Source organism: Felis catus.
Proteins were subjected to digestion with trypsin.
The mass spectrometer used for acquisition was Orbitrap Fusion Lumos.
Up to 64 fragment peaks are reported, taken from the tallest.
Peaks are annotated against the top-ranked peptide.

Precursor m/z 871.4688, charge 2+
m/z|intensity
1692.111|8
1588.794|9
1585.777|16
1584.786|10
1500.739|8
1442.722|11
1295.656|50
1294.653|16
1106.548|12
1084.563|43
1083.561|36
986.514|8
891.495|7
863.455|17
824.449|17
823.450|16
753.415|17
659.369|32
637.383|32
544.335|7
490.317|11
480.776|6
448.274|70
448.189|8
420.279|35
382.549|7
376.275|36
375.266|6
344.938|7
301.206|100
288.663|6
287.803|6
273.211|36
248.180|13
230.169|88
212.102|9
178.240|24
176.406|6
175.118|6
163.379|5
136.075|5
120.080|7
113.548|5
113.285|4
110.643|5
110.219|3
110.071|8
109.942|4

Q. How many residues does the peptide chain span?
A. The peptide is 11 residues long.

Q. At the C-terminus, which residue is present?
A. That is lysine (K).

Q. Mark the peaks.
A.
* 376.275 = y1 +K(+229.16)
* 490.317 = y2 +N
* 637.383 = y3 +F
* 823.450 = y5 +AD
* 986.514 = y6 +Y
* 1083.561 = y7 +P
* 1294.653 = y9 +PN
* 301.206 = b1 +(+229.16)-A
* 448.274 = b2 +F
* 659.369 = b4 +PN
* 273.211 = a1
* 420.279 = a2
* 212.102 = int(PN)
* 120.080 = imm F
* 136.075 = imm Y
* 230.169 = cleaved tag
* 1084.563 = y7 13C

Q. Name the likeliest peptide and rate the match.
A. (+229.16)-AFPNPYADFNK(+229.16)
Estimated probability: 0.99

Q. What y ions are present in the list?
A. y1, y2, y3, y5, y6, y7 and y9.

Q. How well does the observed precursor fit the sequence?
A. The theoretical value, m/z 871.4693, yields a relative error of -0.6 ppm.

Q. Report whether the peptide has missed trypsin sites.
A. Zero missed sites.